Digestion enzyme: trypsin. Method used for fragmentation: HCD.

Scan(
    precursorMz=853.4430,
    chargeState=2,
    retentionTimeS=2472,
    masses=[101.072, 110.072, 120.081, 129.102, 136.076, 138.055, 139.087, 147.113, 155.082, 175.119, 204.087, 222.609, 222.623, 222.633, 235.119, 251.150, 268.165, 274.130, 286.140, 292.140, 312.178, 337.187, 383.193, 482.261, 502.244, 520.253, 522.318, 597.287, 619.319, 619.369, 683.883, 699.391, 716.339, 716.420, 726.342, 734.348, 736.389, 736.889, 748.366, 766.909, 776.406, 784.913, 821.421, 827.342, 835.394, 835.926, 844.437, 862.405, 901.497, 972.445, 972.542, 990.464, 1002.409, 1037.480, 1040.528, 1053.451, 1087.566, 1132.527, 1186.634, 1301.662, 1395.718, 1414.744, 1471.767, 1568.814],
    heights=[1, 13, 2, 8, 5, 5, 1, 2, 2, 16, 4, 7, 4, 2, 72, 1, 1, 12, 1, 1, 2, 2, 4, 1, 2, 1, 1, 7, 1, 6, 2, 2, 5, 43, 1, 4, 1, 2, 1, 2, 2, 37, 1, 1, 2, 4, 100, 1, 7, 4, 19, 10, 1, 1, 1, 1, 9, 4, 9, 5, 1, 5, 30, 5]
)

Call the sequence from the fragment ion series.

The neutral mass of the precursor (m/z 853.4430, 2+) is 1704.871 Da.

Series: y; read from: C-terminus; start: water plus a proton (19.018):
y1 175.119: +156.101 = R
y2 312.178: +137.059 = H
y4 522.318: +210.140 = possibly L/I + P
y5 619.369: +97.051 = P
y6 716.420: +97.051 = P
y8 901.497: +185.077 = possibly A + N, or G + Q
y9 972.542: +71.045 = A
y10 1087.566: +115.024 = D
y11 1186.634: +99.068 = V
y12 1301.662: +115.028 = D
y13 1414.744: +113.082 = L/I
y14 1471.767: +57.023 = G
y15 1568.814: +97.047 = P
Remainder from the last y ion to MH+: 137.06 = H

With a proton (1.007) as the starting point, the b ladder from the N-terminus reads:
b2 235.119: +234.112 = possibly A + Y, or F + S, or H + P
b3 292.140: +57.021 = G
b5 520.253: +228.113 = possibly D + L/I, or E + V, or M + P
b6 619.319: +99.066 = V
b7 734.348: +115.029 = D
b? 862.405: +128.057 = possibly Q, or A + G
b? 990.464: +128.059 = Q

b 862.405 plus y 901.497 differs from the neutral mass plus two protons by 57.02 = G

These singly charged ions give only part of the sequence: HPGLDVDAGQPP(210.140 Da)HR. L is written for L/I.

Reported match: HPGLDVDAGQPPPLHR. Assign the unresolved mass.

210.140 Da is PL, whose residues add up to 210.137.
The whole peptide comes to 1704.870 Da, against 1704.871 measured.

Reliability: almost certain, 99%
Fragment annotation:
844.437,precursor-18^2
235.119,b2
716.420,y6
784.913,y15^2
1471.767,y14
972.542,y9
175.119,y1
110.072,immonium H
274.130,b3-18
990.464,b10
1087.566,y10
1186.634,y11
597.287,internal PGLDVD
901.497,y8
619.369,y5
1414.744,y13
716.339,b7-18
1301.662,y12
1568.814,y15
383.193,internal PGLD
734.348,b7
972.445,b10-18
736.889,y14^2+i
502.244,b5-18
155.082,internal PG
776.406,y15-17^2
312.178,y2
699.391,y6-17
482.261,internal PGLDV
862.405,b9
292.140,b3
268.165,internal PGL
520.253,b5
736.389,y14^2
619.319,b6
286.140,internal GLD
522.318,y4
101.072,immonium Q
251.150,internal LH